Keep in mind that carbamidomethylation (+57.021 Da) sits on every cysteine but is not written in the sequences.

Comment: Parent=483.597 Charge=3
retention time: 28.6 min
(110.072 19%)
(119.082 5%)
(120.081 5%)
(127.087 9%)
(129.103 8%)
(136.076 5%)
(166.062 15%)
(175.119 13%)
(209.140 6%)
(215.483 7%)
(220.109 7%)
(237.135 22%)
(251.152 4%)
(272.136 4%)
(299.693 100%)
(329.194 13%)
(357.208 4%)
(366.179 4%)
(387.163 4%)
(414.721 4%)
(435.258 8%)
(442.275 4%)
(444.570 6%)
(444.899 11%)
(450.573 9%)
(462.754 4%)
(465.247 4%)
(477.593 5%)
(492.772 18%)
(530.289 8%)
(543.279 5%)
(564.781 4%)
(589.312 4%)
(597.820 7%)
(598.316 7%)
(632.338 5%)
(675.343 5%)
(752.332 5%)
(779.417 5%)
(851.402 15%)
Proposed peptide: VHLDDRDIRPGR
Certainty: 99%
Formula: C60H101N23O19; Calculated mass: 1447.7644 Da; Source protein: Proline--tRNA ligase (proS, Q6LZD3); Location: 312-323; Organism: Methanococcus maripaludis; Observed mass: 1447.769 Da
Fragment assignments: 110.072 [immonium H], 175.119 [y1], 209.140 [a2], 237.135 [b2], 251.152 [int HL], 272.136 [int DR], 299.693 [y5++], 329.194 [y3], 357.208 [y6++], 366.179 [int HLD], 387.163 [int DDR], 435.258 [y7++], 450.573 [y11+++], 465.247 [b4], 477.593 [parent-H2O+++], 492.772 [y8++], 597.820 [y10-H2O++], 598.316 [y10-NH3++], 851.402 [b7]

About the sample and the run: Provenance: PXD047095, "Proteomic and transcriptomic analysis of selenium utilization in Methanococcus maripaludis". The sample was sourced from Methanococcus maripaludis. Experimental condition: strain: JJ (DSM 2067); genome: CP026606; material: cells; medium: McSe medium. The enzyme used for digestion was trypsin. Acquisition: HCD on Q Exactive.